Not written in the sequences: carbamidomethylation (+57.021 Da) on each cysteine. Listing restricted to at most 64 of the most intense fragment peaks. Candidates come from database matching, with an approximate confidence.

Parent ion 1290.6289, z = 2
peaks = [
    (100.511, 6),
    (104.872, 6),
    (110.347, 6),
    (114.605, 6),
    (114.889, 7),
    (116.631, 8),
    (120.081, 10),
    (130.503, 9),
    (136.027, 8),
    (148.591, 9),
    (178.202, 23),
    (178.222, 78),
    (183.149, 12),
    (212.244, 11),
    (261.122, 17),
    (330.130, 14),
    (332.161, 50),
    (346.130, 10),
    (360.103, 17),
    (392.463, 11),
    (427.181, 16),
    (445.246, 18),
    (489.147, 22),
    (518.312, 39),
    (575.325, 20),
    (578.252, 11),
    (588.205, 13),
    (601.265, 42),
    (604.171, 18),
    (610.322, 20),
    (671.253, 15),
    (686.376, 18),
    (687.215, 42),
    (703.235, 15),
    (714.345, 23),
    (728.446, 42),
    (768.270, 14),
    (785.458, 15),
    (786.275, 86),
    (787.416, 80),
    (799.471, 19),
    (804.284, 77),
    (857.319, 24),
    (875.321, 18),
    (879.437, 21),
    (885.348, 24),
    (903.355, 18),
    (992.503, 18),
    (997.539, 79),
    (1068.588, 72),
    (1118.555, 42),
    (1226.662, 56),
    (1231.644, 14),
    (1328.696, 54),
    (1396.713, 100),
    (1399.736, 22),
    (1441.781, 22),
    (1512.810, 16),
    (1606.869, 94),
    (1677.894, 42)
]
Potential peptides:
1) VDDEEDTVAPLPGHLLGPDPYALF - 0.90
PTMs: none | Molecular formula: C118H174N26O39 | Theoretical neutral mass: 2579.2431 Da | Precursor error: +0.0 ppm | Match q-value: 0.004 | Precursor neutral mass: 2579.243 Da | Cleavage: one end was not made by the enzyme
Peak labels:
mz,ion
610.322,y5
879.437,y8
992.503,y9
1396.713,y13
1606.869,y15
1677.894,y16
330.130,b3
588.205,b5
703.235,b6
804.284,b7
903.355,b8
786.275,b7-H2O
885.348,b8-H2O
332.161,internal PYA
360.103,internal DDE
445.246,internal PYAL
489.147,internal DDEE
518.312,internal PGHLL
575.325,internal PGHLLG
120.081,imm. F

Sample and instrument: The sample: run type: standard; material: synthetic tryptic peptide pool. Measured on Orbitrap Fusion ETD (HCD). Sample: chemically synthesised peptides.